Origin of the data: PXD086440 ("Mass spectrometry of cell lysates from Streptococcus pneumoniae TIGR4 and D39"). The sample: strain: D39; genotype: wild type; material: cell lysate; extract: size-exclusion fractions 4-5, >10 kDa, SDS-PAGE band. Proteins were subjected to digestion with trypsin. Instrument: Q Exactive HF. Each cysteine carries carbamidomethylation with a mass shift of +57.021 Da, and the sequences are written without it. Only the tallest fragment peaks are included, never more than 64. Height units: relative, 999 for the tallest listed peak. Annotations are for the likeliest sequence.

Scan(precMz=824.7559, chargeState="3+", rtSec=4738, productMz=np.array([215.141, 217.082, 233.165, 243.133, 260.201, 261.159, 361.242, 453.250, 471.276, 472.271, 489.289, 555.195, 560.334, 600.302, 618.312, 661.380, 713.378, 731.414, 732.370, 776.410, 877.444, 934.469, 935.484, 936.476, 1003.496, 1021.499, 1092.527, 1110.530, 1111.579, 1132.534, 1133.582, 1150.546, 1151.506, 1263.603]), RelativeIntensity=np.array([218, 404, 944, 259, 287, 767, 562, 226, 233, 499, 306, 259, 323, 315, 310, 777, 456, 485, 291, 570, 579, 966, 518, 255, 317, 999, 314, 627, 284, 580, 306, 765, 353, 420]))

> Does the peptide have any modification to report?
No, there is none to report.

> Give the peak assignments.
{"y2": 260.201, "y3": 361.242, "y4": 489.289, "y5": 560.334, "y6": 661.380, "y7": 776.410, "y9": 934.469, "y10": 1021.499, "y11": 1150.546, "b2": 261.159, "b6": 618.312, "b7": 731.414, "b10": 1110.530, "y4-NH3": 472.271, "y10-H2O": 1003.496, "y11-H2O": 1132.534, "b6-H2O": 600.302, "b7-H2O": 713.378, "b8-NH3": 877.444, "b10-H2O": 1092.527, "a2": 233.165, "int. TD": 217.082, "int. IE": 243.133}

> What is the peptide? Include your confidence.
#1 FLAQGTLYTDVIESGTDTAQTIK | 0.99